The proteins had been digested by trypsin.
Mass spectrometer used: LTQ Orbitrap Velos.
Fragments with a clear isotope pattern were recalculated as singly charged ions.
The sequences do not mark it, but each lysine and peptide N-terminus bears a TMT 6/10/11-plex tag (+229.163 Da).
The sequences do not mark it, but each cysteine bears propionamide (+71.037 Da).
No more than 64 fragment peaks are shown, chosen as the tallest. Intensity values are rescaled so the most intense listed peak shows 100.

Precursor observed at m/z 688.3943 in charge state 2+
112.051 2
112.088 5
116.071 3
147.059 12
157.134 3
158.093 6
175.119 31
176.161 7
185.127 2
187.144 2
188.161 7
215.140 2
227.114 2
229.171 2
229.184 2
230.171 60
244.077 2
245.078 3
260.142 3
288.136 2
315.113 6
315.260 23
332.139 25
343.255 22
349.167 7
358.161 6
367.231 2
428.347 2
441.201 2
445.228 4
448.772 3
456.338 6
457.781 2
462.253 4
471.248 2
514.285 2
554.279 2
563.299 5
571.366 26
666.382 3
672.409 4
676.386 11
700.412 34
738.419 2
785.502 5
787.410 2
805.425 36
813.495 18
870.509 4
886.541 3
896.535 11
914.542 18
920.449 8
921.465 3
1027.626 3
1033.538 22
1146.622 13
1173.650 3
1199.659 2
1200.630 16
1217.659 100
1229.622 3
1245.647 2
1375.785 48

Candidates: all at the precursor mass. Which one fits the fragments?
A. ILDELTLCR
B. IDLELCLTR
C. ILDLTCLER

Best fit: A
Series b and y, matched ions: 15 for A, 9 for B and 8 for C.

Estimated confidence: secure
Marked peaks:
ion	m/z
R-NH3 immonium	112.09
y1-NH3	158.09
y1	175.12
internal LT-CO	187.14
internal LT	215.14
cleaved tag	230.17
internal DE	245.08
internal LC-CO	260.14
internal LC	288.14
a1	315.26
y2-NH3	332.14
b1	343.26
y2	349.17
internal LDE	358.16
a2	428.35
y3-NH3	445.23
b2	456.34
y3	462.25
internal LDEL	471.25
y4	563.30
b3	571.37
y5	676.39
b4	700.41
a5	785.50
y6-H2O	787.41
y6	805.43
b5	813.50
a6	886.54
b6-H2O	896.54
b6	914.54
y7	920.45
b7	1027.63
y8	1033.54
precursor	1375.79